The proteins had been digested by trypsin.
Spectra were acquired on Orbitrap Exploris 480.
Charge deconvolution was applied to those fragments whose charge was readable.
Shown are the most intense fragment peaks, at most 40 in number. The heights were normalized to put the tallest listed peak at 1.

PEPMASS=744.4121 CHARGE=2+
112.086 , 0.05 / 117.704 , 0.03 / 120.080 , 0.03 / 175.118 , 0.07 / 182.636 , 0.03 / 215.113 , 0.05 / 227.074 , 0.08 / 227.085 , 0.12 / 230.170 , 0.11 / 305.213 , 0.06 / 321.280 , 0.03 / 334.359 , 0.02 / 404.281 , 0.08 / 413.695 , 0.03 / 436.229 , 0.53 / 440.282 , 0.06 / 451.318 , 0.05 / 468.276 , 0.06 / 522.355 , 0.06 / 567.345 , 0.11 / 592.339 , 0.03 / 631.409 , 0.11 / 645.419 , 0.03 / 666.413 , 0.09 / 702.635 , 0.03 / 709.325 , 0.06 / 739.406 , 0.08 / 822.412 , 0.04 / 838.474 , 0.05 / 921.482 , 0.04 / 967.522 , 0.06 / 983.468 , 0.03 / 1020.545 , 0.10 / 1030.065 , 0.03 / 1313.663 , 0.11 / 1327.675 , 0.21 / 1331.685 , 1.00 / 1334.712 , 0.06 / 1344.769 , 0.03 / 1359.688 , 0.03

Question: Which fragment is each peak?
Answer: {"y1": 175.118, "y4": 436.229, "y7": 709.325, "y8": 822.412, "y9": 921.482, "y10": 1020.545, "b1": 468.276, "b2": 567.345, "b3": 666.413, "y2-NH3": 215.113, "a1": 440.282, "imm(R-NH3)": 112.086, "imm(F)": 120.080, "tag ion": 305.213}

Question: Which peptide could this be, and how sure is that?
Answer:
  [+304.2071]-YVVLGTDGFGR - 99%

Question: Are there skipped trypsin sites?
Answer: Missed sites: 0.

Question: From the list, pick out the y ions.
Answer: y1, y4, y7, y8, y9 and y10.

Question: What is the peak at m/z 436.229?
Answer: The peak at m/z 436.229 comes from y4, that is, the last 4 residues (GFGR), charge 1+.